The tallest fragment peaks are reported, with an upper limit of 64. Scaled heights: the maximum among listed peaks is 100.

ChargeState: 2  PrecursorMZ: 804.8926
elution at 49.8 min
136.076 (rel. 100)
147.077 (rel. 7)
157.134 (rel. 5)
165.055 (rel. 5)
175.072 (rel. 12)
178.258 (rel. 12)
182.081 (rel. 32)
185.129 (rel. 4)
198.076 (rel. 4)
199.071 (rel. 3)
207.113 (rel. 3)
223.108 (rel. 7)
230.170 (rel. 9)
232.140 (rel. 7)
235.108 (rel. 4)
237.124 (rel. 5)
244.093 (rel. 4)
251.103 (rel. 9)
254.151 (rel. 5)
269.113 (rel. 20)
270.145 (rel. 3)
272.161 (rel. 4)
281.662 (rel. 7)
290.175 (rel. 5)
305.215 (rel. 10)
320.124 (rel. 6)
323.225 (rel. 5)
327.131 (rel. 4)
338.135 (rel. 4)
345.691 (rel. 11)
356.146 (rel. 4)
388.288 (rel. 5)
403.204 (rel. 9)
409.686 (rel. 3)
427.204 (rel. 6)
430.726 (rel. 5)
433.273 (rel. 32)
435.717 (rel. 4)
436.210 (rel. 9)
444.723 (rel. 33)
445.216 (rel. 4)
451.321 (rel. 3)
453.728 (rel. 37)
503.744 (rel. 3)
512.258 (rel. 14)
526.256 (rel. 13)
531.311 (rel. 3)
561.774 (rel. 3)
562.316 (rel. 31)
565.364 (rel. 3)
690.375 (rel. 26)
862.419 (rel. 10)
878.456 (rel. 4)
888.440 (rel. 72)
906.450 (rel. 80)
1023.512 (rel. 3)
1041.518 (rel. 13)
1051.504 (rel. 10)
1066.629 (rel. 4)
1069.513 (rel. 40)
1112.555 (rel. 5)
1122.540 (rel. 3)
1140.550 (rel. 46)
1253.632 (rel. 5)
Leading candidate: (+304.21)-QEQDTYALSSY
Estimated probability: 0.99
Modified residues: a TMTpro tag on the N-terminus
Theoretical neutral mass: 1607.7640 Da
Precursor error: +4.1 ppm
Cleavages seen: 9 of 10
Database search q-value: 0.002
Source protein: Acetyl-CoA acetyltransferase, mitochondrial (Acat1, Q8QZT1)
Location: 206-216
Order not fixed by the main ion series: D4-T5
Assigned peaks: 182.081 (y1 +Y) | 269.113 (y2 +S) | 356.146 (y3 +S) | 433.273 (b1 +(+304.21)-Q) | 562.316 (b2 +E) | 690.375 (b3 +Q) | 906.450 (b5 +DT) | 1069.513 (b6 +Y) | 1140.550 (b7 +A) | 1253.632 (b8 +L) | 251.103 (y2-H2O) | 338.135 (y3-H2O) | 888.440 (b5-H2O) | 1051.504 (b6-H2O) | 1122.540 (b7-H2O) | 878.456 (a5) | 1041.518 (a6) | 1112.555 (a7) | 147.077 (SS-CO internal) | 157.134 (AL-CO internal) | 175.072 (SS internal) | 185.129 (AL internal) | 207.113 (YA-CO internal) | 235.108 (YA internal) | 244.093 (QD internal) | 254.151 (ALS-H2O internal) | 272.161 (ALS internal) | 136.076 (imm Y) | 305.215 (intact tag)

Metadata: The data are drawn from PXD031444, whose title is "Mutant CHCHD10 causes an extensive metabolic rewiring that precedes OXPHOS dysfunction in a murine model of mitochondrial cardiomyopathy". Biological source: Mus musculus. Sample conditions: material: heart. enzyme=trypsin. Measured on Orbitrap Fusion Lumos (HCD).